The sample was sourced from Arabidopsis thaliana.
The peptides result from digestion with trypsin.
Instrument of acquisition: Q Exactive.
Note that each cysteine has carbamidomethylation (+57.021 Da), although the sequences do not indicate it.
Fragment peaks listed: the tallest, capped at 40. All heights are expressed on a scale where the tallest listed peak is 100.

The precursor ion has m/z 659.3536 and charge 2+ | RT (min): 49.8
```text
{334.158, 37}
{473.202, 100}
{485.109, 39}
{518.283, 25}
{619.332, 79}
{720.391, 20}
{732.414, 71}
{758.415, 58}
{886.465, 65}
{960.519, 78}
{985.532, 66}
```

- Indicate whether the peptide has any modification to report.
  Yes, list cyclisation to pyroglutamate on the N-terminus.

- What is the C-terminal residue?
  It is lysine (K).

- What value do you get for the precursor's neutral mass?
  From (m/z − 1.00728) × 2 we get 1316.693 Da.

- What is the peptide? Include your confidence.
  [Gln->pyro-Glu]-QFVDLLTEELK
Confidence: 99%

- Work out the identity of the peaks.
  473.202 (b4), 619.332 (y5), 960.519 (y8), 732.414 (y6), 518.283 (y4)

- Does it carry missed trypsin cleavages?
  No site was missed.

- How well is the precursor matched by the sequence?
  The calculated m/z comes out at 659.3505, for an error of +4.7 ppm.

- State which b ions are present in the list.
  b4.